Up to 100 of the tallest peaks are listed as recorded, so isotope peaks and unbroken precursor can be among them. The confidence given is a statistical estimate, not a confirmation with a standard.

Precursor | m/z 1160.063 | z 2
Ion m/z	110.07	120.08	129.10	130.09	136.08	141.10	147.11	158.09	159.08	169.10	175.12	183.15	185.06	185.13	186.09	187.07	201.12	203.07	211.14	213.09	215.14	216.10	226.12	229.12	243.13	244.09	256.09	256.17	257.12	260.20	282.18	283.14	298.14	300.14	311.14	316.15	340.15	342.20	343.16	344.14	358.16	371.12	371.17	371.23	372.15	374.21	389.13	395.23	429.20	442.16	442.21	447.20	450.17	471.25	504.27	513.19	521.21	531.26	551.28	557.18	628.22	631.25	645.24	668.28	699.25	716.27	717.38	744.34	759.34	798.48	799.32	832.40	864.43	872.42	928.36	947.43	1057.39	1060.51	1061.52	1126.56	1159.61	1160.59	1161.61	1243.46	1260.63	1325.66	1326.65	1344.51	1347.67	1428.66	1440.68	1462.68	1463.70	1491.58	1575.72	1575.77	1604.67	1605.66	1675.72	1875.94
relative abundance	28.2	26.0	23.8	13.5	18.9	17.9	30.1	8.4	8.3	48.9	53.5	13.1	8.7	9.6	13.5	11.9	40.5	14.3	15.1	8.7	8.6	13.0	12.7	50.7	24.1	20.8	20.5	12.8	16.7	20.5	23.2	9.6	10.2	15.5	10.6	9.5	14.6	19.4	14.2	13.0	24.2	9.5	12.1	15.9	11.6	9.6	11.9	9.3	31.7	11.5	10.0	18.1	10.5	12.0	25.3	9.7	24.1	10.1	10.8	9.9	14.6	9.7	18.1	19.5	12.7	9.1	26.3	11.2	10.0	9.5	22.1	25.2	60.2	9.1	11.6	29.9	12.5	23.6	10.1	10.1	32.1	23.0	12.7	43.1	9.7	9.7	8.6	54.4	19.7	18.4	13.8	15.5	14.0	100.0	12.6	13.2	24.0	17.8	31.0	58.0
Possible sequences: {"IDIEADSLDSTVLDDNVDELK": "very high"}
Modified residues: none | Neutral mass: 2318.111 Da
Interpreted peaks:
m/z 147.11: y1
m/z 260.20: y2
m/z 504.27: y4
m/z 717.38: y6
m/z 832.40: y7
m/z 947.43: y8
m/z 1060.51: y9
m/z 1260.63: y11
m/z 1347.67: y12
m/z 1462.68: y13
m/z 1575.77: y14
m/z 229.12: b2
m/z 342.20: b3
m/z 471.25: b4
m/z 744.34: b7
m/z 129.10: y1-H2O
m/z 130.09: y1-NH3
m/z 371.23: y3-H2O
m/z 201.12: a2
m/z 298.14: DSL-H2O internal
m/z 316.15: DSL internal
m/z 340.15: DIE-H2O internal
m/z 344.14: LDD internal
m/z 358.16: DIE internal
m/z 429.20: DIEA internal

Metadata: The study covers Spodoptera frugiperda and Trichoplusia ni. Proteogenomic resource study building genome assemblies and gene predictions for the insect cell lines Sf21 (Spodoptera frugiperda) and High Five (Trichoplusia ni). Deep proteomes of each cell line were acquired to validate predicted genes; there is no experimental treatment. The sample: strain: Sf21; material: cells; extract: tryptic peptides, high pH reversed-phase prefractionated; method: MaxQuant Andromeda peak list, HCD FTMS. Proteolysis: trypsin. Note that fragments of known charge are reported as if singly charged.